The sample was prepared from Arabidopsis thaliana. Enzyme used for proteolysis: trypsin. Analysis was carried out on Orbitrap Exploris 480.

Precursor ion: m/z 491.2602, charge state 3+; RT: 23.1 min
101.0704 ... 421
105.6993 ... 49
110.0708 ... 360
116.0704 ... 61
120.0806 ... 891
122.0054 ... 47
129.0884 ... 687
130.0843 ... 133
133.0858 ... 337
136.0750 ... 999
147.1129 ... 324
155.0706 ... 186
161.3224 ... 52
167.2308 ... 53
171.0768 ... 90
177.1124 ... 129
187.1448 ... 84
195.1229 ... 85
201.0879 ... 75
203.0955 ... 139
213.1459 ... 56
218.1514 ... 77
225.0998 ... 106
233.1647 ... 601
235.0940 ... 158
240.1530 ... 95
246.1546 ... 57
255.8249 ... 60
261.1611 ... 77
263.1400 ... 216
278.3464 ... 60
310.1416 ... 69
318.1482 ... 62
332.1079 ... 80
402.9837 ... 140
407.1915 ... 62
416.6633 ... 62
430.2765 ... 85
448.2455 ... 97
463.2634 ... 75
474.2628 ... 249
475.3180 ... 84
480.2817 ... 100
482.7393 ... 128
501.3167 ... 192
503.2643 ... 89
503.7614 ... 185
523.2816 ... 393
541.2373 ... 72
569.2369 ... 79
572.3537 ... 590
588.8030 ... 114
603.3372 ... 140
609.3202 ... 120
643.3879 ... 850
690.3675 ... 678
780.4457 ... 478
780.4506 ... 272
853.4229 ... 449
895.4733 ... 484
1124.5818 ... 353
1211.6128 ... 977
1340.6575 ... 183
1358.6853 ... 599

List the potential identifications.
IFSTQDHAAAAIAR - 0.99

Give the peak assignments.
immonium Q (101.0704), immonium H (110.0708), immonium F (120.0806), a2 (233.1647), y2 (246.1546), b2 (261.1611), y4 (430.2765), y9++ (448.2455), y5 (501.3167), y10-H2O++ (503.2643), y10-NH3++ (503.7614), y6 (572.3537), y7 (643.3879), y8 (780.4457), y9 (895.4733), y11 (1124.5818), y12 (1211.6128), y13-H2O (1340.6575), y13 (1358.6853)

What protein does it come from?
Adenosylhomocysteinase 1 (SAHH1, O23255), residues 88 to 101 (other genes whose proteins hold it: 4).

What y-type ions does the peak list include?
y2, y4, y5, y6, y7, y8, y9, y11, y12 and y13.

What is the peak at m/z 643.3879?
Assignment for m/z 643.3879: y7, i.e. the last 7 residues (AAAAIAR), charge 1+.

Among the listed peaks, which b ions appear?
b2.